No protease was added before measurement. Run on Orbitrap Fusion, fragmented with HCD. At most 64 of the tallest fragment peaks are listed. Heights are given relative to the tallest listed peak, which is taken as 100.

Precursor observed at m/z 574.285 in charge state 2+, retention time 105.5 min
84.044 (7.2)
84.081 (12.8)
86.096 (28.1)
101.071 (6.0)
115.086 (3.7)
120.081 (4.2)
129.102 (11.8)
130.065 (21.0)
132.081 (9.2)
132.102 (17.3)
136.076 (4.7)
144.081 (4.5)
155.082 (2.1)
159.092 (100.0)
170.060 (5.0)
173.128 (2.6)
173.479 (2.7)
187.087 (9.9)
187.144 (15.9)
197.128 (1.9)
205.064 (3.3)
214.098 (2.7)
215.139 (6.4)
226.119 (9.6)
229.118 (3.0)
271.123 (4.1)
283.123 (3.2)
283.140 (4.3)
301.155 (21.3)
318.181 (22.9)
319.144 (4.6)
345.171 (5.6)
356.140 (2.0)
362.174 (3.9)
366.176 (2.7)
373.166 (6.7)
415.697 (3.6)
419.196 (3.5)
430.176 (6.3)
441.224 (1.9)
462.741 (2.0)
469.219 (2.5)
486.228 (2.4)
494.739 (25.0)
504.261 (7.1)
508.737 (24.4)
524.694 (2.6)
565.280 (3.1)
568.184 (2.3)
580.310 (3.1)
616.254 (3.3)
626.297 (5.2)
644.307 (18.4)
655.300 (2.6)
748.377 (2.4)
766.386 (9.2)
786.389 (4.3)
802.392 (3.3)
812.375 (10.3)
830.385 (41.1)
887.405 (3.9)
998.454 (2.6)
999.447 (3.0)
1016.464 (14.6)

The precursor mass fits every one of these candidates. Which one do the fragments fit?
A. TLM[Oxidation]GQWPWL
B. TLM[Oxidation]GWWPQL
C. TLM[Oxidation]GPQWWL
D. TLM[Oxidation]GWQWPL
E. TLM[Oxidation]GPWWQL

C = TLM[Oxidation]GPQWWL. Ion types: b and y; matched: 8 for A, 6 for B, 10 for C, 6 for D and 6 for E.

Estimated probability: 0.99
Assignments:
159.092: immonium W
830.385: b7
86.096: immonium L/I
318.181: y2
644.307: b6
132.102: y1
187.144: a2
1016.464: b8
812.375: b7-H2O
226.119: internal PQ
766.386: b7-CH4SO
84.044: immonium Q-NH3
504.261: y3
373.166: internal WW
215.139: b2
430.176: internal M[Oxidation]GPQ
101.071: immonium Q
345.171: internal WW-CO
626.297: b6-H2O
786.389: y6
283.140: internal GPQ
362.174: b3
419.196: b4
205.064: internal M[Oxidation]G
802.392: a7
580.310: b6-CH4SO
565.280: parent-H2O++
999.447: b8-NH3
998.454: b8-H2O
469.219: internal GPQW
155.082: internal GP
197.128: b2-H2O